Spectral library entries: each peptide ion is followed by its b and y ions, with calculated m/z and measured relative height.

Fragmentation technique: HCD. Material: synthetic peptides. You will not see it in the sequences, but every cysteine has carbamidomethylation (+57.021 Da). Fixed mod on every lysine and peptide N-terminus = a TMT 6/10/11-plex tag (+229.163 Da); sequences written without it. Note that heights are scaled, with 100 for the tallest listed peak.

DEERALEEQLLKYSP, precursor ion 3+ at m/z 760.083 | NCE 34
116.071 50 y1
203.103 25 y2
345.197 50 b1
380.195 50 b4^2
474.240 50 b2
536.777 75 b7^2
601.299 100 b8^2
665.328 100 b9^2
721.870 75 b10^2
723.424 50 y4
778.412 50 b11^2
836.508 50 y5
903.004 25 y13^2
967.525 25 y14^2

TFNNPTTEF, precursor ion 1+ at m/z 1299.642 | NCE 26
331.218 7 b1
478.286 10 b2
592.329 24 b3
594.277 8 y5
706.372 100 b4
803.425 8 b5
904.473 28 b6
1005.520 34 b7
1134.563 85 b8

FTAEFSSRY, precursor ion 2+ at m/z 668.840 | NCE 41
182.081 6 y1
338.182 6 y2
377.239 30 b1
425.214 7 y3
478.286 27 b2
512.246 6 y4
549.323 41 b3
578.303 14 b8^2
659.315 26 y5
678.366 100 b4
788.357 5 y6
825.434 24 b5
859.394 10 y7
912.466 11 b6
960.442 15 y8
999.498 8 b7

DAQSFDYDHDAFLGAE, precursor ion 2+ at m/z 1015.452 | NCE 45
148.060 9 y1
219.098 2 y2
345.197 66 b1
416.234 45 b2
544.293 76 b3
631.325 53 b4
654.788 14 b9^2
712.302 23 b10^2
747.820 2 b11^2
778.393 19 b5
893.420 100 b6
1056.484 9 b7
1171.510 53 b8

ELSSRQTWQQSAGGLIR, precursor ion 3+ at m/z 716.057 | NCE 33
175.119 100 y1
288.203 6 y2
359.213 27 b1
401.287 2 y3
401.735 32 b5^2
458.309 4 y4
465.764 8 b6^2
472.297 11 b2
515.330 15 y5
516.288 6 b7^2
559.329 9 b3
586.367 18 y6
609.327 11 b8^2
646.361 8 b4
673.399 43 y7
737.386 18 b10^2
750.905 4 y13^2
780.902 14 b11^2
794.421 5 y14^2
801.458 28 y8
802.462 13 b5
816.421 11 b12^2
837.937 11 y15^2
844.931 9 b13^2
873.442 65 b14^2
894.479 29 y16^2
929.516 19 y9
929.984 51 b15^2
986.526 25 b16^2
1115.596 7 y10
1216.643 5 y11
1344.702 5 y12
1345.706 4 b9

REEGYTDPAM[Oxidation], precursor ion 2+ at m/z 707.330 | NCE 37
166.053 10 y1
237.090 5 y2
334.143 9 y3
386.271 2 b1
432.724 2 b5^2
483.248 4 b6^2
515.314 1 b2
540.762 100 b7^2
589.288 8 b8^2
624.807 4 b9^2
644.357 3 b3
701.378 1 b4
864.441 2 b5
965.489 2 b6
1080.516 29 b7
1248.606 1 b9